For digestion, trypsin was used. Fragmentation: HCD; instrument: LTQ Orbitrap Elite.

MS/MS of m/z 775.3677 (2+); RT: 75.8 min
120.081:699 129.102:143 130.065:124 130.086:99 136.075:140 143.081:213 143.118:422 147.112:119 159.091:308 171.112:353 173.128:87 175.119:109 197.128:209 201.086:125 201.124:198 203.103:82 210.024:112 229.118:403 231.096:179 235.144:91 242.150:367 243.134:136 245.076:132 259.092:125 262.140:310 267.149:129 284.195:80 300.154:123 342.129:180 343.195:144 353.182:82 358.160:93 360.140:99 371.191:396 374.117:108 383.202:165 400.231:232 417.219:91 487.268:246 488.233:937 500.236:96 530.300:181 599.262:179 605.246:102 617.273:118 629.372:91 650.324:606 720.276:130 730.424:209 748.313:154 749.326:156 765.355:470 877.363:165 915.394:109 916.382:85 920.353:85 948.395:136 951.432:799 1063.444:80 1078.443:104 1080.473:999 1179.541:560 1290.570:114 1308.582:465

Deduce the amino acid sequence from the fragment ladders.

For precursor m/z 775.3677 and charge 2+: neutral mass 1548.721 Da.

y series, read from the C-terminus, starting from water plus a proton (19.018):
y1 175.119: +156.101 = R
y3 400.231: +225.112 = perhaps P + Q (order unknown)
y5 650.324: +250.093 = perhaps S + Y (order unknown)
y6 765.355: +115.031 = D
y7 951.432: +186.077 = W
y8 1080.473: +129.041 = E
y9 1179.541: +99.068 = V
y10 1308.582: +129.041 = E
Going from the last y ion to the whole peptide (MH+): 241.15 = perhaps L/I + Q (order unknown)

Beginning at a proton (1.007), read the b ions from the N-terminus:
b2 143.081: +142.074 = maybe A + A
b3 242.150: +99.069 = V
b4 371.191: +129.041 = E

From these steps alone: <142.074>VEVEWD<250.093><225.112>R.

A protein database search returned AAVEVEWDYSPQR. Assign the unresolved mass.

142.074 Da is AA, whose residues add up to 142.074.
250.093 Da is YS, whose residues add up to 250.095.
225.112 Da is PQ, whose residues add up to 225.111.
Calculated mass 1548.721 Da; observed 1548.721 Da.

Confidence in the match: 99%
Matched peaks:
175.119: y1
400.231: y3
650.324: y5
765.355: y6
951.432: y7
1080.473: y8
1179.541: y9
1308.582: y10
143.081: b2
242.150: b3
371.191: b4
383.202: y3-NH3
1063.444: y8-NH3
1290.570: y10-H2O
353.182: b4-H2O
343.195: a4
143.118: int. AV-CO
171.112: int. AV
201.124: int. VE-CO
229.118: int. VE
300.154: int. AVE
358.160: int. EVE
136.075: Imm-Y
159.091: Imm-W